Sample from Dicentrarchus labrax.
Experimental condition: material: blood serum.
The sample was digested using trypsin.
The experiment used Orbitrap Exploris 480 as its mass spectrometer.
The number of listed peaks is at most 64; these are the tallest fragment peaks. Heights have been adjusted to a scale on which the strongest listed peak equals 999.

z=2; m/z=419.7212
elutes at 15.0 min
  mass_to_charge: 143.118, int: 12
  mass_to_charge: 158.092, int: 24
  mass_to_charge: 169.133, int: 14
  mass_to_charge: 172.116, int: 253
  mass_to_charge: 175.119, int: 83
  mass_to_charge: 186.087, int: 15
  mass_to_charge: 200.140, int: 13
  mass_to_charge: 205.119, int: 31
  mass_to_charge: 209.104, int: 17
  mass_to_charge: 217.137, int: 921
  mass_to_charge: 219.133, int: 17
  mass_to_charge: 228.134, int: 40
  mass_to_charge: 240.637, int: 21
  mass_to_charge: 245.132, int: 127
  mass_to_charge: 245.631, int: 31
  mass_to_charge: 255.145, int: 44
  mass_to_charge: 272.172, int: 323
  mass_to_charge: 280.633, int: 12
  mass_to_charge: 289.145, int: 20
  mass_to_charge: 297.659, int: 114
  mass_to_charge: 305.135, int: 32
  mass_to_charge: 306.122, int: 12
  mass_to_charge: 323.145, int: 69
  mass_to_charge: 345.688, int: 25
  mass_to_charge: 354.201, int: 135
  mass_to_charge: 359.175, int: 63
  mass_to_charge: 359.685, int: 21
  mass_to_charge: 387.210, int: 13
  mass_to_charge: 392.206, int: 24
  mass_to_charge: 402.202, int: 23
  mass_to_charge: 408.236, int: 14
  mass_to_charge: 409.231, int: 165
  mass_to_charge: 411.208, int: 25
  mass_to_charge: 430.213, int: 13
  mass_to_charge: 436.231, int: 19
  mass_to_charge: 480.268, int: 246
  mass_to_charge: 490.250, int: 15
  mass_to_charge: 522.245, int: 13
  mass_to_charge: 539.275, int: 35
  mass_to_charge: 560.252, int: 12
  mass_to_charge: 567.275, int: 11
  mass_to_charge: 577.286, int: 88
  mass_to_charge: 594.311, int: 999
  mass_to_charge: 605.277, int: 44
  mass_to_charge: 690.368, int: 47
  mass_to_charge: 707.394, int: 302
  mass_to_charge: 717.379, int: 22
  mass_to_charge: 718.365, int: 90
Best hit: MLNAHPR (prob. 0.99)
Theoretical neutral mass: 837.4279 Da | Precursor error: -0.1 ppm | Share of listed intensity explained: 86% | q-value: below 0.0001 | Protein match: Inter-alpha-trypsin inhibitor heavy chain 3b, tandem duplicate 1 (LOC127372346, A0A8P4KPX1) | Location: 356-362 | Protein's organism: Dicentrarchus labrax
Peak identities: 175.12 = y1; 272.17 = y2; 409.23 = y3; 480.27 = y4; 240.64 = y4^2; 594.31 = y5; 297.66 = y5^2; 707.39 = y6; 354.20 = y6^2; 245.13 = b2; 359.18 = b3; 430.21 = b4; 567.28 = b5; 158.09 = y1-NH3; 255.15 = y2-NH3; 392.21 = y3-NH3; 577.29 = y5-NH3; 289.15 = y5-NH3^2; 690.37 = y6-NH3; 345.69 = y6-NH3^2; 217.14 = a2; 539.28 = a5; 411.21 = prec-NH3^2; 186.09 = internal NA; 200.14 = internal LN-CO; 209.10 = internal AH; 228.13 = internal LN; 323.15 = internal NAH; 436.23 = internal LNAH